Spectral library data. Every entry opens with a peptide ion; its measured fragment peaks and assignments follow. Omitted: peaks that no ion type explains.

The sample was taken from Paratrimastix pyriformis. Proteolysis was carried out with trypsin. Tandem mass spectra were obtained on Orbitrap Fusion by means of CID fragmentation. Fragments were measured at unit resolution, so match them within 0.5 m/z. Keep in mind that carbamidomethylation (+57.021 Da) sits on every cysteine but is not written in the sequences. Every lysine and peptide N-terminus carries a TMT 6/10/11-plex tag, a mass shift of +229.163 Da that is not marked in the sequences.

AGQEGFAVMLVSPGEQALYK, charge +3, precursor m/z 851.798
376.28	20	y1
377.27	4	y1+i
495.37	50	b8^2
539.34	37	y2
540.41	7	y2+i
560.92	74	b9^2
568.05	55	y8^2
611.54	64	y9^2
617.56	100	b10^2
666.82	67	b11^2
701.69	8	b12-18^2
710.88	58	b12^2
723.37	16	y4
749.95	4	b13-18^2
819.41	4	b6
834.47	11	y5-17
890.57	13	b7
951.72	28	b17^2
980.54	6	y6
989.52	20	b8
990.60	16	b8+i
1008.45	17	b18^2
1037.58	4	y7
1089.90	16	b19^2 or y18-18^2
1116.74	4	y8-18
1120.69	19	b9
1121.64	9	b9+i
1134.70	69	y8
1135.70	49	y8+i
1221.71	51	y9
1222.76	39	y9+i
1233.80	9	b10
1234.75	5	b10+i
1320.87	6	y10
1332.80	34	b11
1333.77	27	b11+i
1419.93	18	b12
1420.82	17	b12+i
Estimated confidence: very high

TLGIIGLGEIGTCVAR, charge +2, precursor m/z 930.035
303.08	9	a1
331.33	23	b1
444.29	26	b2
445.22	9	b2+i
501.26	76	b3
502.32	26	b3+i
586.42	40	a4
614.37	100	b4
615.37	43	b4+i
663.23	26	y6
664.17	14	y6+i
727.42	85	b5
728.57	48	b5+i
776.36	50	y7
784.58	43	b6
785.58	19	b6+i
869.71	8	a7
897.56	53	b7
898.50	33	b7+i
905.46	12	y8
954.47	14	b8
955.39	10	b8+i
962.48	64	y9
963.45	48	y9+i
1075.43	19	y10
1083.69	40	b9
1132.56	76	y11
1196.76	15	b10
1197.71	13	b10+i
1245.75	65	y12
1358.89	13	y13
1415.91	29	y14
1529.00	17	y15
Estimated confidence: very high

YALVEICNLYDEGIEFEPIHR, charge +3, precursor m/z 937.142
464.25	13	b2
522.29	100	y4
523.27	27	y4+i
549.18	9	y9^2 or a3
577.28	31	b3
578.37	9	b3+i
613.99	19	y10^2
651.39	44	y5
676.34	47	b4
677.29	22	b4+i
735.10	14	b10^2
753.06	14	y12^2
798.40	63	y6
805.46	87	b5
806.48	37	b5+i
885.90	9	b13^2
909.40	20	y7-18
918.49	95	b6
919.53	49	b6+i
927.49	96	y7
928.55	49	y7+i
1003.15	14	y16^2
1040.65	15	y8
1041.68	10	y8+i
1078.61	31	b7
1079.57	17	b7+i
1097.66	49	y9
1098.61	32	y9+i
1192.70	25	b8
1193.69	22	b8+i
1226.76	19	y10
1227.66	12	y10+i
1305.80	56	b9
1306.87	43	b9+i
1341.79	41	y11
1342.70	34	y11+i
1468.95	24	b10
1469.88	15	b10+i
1504.85	37	y12
1506.01	33	y12+i
1583.90	25	b11
1584.84	18	b11+i
1712.85	10	b12
1770.02	9	b13
Estimated confidence: very high